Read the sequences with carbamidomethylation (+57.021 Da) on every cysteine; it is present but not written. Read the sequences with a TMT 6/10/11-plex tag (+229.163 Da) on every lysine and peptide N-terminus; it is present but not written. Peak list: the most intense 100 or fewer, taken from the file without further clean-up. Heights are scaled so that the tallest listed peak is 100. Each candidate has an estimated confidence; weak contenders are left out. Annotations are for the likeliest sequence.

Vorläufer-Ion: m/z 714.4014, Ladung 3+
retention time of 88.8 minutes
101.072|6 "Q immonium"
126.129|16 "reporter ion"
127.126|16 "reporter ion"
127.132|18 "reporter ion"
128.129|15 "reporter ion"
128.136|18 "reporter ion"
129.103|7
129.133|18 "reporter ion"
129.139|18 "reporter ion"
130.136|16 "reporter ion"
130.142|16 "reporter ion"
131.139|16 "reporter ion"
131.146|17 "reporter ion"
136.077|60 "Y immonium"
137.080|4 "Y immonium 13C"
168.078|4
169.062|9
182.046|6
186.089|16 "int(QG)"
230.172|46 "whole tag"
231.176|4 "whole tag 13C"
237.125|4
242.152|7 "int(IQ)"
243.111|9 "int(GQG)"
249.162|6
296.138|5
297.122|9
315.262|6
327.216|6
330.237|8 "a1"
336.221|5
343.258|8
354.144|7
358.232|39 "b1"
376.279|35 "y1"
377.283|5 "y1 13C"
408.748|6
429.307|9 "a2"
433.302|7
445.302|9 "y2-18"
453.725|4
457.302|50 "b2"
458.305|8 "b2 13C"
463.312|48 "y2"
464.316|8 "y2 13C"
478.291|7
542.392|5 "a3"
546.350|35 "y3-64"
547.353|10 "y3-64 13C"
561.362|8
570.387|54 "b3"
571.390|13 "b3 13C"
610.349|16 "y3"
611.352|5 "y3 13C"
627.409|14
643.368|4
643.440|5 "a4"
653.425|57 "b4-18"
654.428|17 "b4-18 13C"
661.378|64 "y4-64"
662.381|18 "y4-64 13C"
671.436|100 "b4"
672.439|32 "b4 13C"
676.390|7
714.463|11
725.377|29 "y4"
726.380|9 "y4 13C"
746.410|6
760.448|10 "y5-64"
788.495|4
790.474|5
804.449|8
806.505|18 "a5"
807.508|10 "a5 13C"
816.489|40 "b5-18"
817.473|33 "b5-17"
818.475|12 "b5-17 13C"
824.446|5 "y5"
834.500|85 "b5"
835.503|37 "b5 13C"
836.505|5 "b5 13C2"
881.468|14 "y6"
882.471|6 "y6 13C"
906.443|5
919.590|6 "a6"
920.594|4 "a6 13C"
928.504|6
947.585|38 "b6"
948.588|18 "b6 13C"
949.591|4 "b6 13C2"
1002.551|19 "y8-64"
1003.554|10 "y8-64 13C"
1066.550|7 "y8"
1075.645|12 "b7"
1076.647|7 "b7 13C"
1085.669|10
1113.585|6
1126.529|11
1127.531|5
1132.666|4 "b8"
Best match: QVLTYIQGQGVDM[Oxidation]SK
ID confidence: almost certain
Chemical formula: C88[13C]8H159N21[15N]2O29S
Theoretical neutral mass: 2140.1604 Da
Intensity explained: 87%
Cleavages seen: 14 of 14
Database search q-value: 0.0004
Protein match: Glycoside hydrolase family 18 (Dhaf_4489, B8FWJ2)
Species: Desulfitobacterium hafniense
Residues whose order the peaks leave open: none

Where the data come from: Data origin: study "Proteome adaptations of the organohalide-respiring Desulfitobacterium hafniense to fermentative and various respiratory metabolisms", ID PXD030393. The sample was taken from Desulfitobacterium hafniense DCB-2. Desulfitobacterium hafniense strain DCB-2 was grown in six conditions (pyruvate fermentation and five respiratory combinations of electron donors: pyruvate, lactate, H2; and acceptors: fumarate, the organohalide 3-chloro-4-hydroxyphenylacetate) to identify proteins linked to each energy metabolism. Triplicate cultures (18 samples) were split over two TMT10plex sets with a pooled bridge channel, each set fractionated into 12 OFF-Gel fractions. The sample: strain: DCB-2; material: cells; extract: OFF-Gel peptide fraction; fraction: 06. Digest: trypsin. Instrument: Orbitrap Fusion Lumos; fragmentation: HCD.